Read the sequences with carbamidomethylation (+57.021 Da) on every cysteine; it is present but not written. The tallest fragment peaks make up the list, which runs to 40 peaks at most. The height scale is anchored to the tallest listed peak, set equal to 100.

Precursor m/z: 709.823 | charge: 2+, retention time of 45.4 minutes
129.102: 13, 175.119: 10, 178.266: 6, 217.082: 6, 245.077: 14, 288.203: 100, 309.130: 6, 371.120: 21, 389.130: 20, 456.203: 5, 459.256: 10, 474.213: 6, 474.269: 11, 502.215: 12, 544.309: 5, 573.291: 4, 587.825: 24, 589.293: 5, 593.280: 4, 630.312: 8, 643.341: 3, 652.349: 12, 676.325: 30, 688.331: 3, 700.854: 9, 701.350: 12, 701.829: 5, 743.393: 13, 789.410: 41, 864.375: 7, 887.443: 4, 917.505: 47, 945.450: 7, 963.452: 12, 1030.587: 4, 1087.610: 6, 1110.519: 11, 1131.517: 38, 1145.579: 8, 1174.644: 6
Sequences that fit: not identified
Neutral mass: 1417.631 Da

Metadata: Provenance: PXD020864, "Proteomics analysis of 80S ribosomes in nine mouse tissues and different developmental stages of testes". Sample origin: Mus musculus. Sample conditions: material: kidney; time: adult; extract: 80S ribosome (monosome) proteins. Proteins were digested with trypsin. For these measurements the instrument was Orbitrap Fusion Lumos and fragmentation was done by HCD.